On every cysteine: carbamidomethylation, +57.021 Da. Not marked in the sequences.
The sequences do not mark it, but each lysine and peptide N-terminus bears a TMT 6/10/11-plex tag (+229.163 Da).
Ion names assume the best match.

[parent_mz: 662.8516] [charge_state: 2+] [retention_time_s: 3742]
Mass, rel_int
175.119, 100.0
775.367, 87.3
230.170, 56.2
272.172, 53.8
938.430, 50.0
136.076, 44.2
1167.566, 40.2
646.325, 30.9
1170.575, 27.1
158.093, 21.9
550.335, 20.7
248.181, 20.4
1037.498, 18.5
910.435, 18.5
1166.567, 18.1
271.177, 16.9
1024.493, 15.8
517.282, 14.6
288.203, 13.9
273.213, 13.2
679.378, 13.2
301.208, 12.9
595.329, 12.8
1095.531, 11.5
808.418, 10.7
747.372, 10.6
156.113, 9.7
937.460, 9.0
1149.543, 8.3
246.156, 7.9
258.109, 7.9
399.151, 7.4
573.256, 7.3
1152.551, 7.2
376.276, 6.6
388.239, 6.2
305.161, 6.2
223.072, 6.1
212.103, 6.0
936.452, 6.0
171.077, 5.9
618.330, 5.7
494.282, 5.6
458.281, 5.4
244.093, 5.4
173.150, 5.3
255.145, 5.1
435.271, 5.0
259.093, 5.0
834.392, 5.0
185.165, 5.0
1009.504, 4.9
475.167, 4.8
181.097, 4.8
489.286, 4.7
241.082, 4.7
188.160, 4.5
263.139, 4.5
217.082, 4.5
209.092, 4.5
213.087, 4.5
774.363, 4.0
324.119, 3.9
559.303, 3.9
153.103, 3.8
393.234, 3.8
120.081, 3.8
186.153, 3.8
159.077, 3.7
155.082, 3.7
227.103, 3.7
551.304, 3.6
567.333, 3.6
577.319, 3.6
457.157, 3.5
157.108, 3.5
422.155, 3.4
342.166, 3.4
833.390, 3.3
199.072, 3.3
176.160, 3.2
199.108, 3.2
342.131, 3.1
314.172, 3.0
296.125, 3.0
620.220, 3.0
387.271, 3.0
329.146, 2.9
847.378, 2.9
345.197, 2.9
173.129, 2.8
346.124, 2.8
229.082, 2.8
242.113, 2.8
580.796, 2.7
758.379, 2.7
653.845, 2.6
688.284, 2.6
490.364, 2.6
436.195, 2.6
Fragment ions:
136.08	Imm-Y
157.11	y1-H2O
158.09	y1-NH3
175.12	y1
199.07	SE-H2O internal
217.08	SE internal
230.17	intact tag
241.08	EE-H2O internal
259.09	EE internal
263.14	YV internal
271.18	y2-NH3
273.21	a1
288.20	y2
301.21	b1
346.12	SEE internal
387.27	y3
388.24	b2
422.16	EEY internal
475.17	SEEE internal
489.29	a3
517.28	b3
550.34	y4
618.33	a4
646.33	b4
653.85	prec-H2O++
679.38	y5
747.37	a5
775.37	b5
808.42	y6
910.44	a6
937.46	y7
938.43	b6
1009.50	a7
1024.49	y8
1037.50	b7
Putative peptide: ASEEEYVIR
Match confidence: 99%
PTMs: only the fixed ones; Chemical formula: C55[13C]4H94N13[15N]O20; Precursor error: +1.0 ppm; Intensity explained: 59%; Cleavages seen: 8 of 8; Source protein: Rho guanine nucleotide exchange factor 6 (Arhgef6, Q8K4I3); Residues: 638-646; Observed mass: 1323.689 Da

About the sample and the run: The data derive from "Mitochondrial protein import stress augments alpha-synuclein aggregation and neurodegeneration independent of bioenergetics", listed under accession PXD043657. The biological material was derived from Mus musculus. Sample details: material: spinal cord, Triton X-100 insoluble fraction; extract: 0.5% Triton X-100 insoluble fraction. Peptides were produced with trypsin as the protease. The mass spectrometer was Orbitrap Fusion Lumos.